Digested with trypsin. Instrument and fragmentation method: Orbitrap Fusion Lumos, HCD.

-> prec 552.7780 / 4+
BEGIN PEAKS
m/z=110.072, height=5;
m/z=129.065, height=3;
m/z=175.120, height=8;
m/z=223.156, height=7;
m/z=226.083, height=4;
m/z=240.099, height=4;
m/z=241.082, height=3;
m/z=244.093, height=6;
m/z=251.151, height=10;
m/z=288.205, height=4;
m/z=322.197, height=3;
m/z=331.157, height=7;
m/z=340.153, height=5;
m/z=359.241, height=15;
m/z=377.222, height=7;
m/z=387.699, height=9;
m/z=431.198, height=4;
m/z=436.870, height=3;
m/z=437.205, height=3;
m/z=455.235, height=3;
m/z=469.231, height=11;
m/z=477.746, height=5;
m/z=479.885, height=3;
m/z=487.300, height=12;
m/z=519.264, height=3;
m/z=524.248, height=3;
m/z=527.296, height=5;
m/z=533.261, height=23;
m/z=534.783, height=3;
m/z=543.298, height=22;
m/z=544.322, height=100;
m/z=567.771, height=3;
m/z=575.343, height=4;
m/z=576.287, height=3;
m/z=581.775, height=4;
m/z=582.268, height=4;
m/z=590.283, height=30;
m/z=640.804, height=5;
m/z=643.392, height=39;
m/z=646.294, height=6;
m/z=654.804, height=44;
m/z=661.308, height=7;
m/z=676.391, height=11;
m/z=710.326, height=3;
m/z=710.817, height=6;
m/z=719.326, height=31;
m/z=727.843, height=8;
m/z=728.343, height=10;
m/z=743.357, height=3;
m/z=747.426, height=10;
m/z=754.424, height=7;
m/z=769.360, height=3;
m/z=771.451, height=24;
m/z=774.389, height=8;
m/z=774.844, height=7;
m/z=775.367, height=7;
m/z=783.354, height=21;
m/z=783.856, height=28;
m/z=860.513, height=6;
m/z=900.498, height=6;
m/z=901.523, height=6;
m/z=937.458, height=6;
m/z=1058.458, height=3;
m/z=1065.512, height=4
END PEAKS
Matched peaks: 175.120 = y1; 288.205 = y2; 359.241 = y3; 487.300 = y4; 544.322 = y5; 643.392 = y6; 322.197 = y6++; 771.451 = y7; 900.498 = y8; 251.151 = b2; 524.248 = b5; 661.308 = b6; 331.157 = b6++; 774.389 = b7; 387.699 = b7++; 937.458 = b8; 469.231 = b8++; 1065.512 = b9; 533.261 = b9++; 590.283 = b10++; 654.804 = b11++; 436.870 = b11+++; 719.326 = b12++; 479.885 = b12+++; 783.354 = b13++; 527.296 = y5-NH3; 754.424 = y7-NH3; 581.775 = b10-NH3++; 646.294 = b11-NH3++; 710.326 = b12-H2O++; 710.817 = b12-NH3++; 774.844 = b13-NH3++; 223.156 = a2; 110.072 = imm(H); 437.205 = b11+++ 13C; 783.856 = b13++ 13C
Matches:
  HIDSAHLYQNEEQVGQAIR (0.99)
Observed mass: 2207.083 Da
Residues the ladder does not order: H1-I2, D3-A5
Probably mixed in: QDLATLDVTK [z=2] - 244.093 = b2; 575.343 = y5; 676.391 = y6; 747.426 = y7; 860.513 = y8